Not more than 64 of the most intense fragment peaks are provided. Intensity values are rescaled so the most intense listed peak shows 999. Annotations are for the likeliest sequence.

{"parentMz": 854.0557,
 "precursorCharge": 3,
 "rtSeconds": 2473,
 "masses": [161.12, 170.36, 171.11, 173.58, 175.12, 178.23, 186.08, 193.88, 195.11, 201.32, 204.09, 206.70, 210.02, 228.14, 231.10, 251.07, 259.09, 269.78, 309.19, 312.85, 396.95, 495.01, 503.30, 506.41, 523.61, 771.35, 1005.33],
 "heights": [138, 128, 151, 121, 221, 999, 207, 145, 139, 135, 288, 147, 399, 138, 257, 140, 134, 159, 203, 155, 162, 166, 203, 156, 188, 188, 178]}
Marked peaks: none made
Proposed peptide: unidentified
Neutral mass: 2559.145 Da

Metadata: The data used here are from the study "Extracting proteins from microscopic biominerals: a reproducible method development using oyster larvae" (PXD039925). Source species: Magallana hongkongensis. Sample conditions: material: larval shell; time: larva. Digestion enzyme: trypsin. Instrument = Orbitrap Fusion Lumos; fragmentation = HCD.